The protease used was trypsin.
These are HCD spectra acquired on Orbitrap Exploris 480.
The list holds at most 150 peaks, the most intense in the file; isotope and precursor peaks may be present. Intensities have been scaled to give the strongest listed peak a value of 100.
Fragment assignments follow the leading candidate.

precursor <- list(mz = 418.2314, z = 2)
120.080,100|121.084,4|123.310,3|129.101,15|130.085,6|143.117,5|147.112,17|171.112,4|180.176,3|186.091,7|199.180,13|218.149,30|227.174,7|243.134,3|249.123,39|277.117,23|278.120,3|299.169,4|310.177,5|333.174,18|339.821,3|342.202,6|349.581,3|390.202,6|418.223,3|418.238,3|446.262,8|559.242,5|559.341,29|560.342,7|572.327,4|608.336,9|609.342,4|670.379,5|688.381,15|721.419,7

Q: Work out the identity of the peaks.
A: 147.112: y1 +K, 218.149: y2 +A, 333.174: y3 +D, 446.262: y4 +I, 559.341: y5 +L, 688.381: y6 +E, 277.117: b2 +FE, 390.202: b3 +L, 129.101: y1-H2O, 130.085: y1-NH3, 670.379: y6-H2O, 249.123: a2, 199.180: int(LI-CO), 227.174: int(LI), 243.134: int(EL), 342.202: int(LID), 120.080: Imm-F, 121.084: Imm-F iso1, 278.120: b2 iso1, 560.342: y5 iso1

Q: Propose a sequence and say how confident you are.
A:
1. FELIDAK, probability 0.99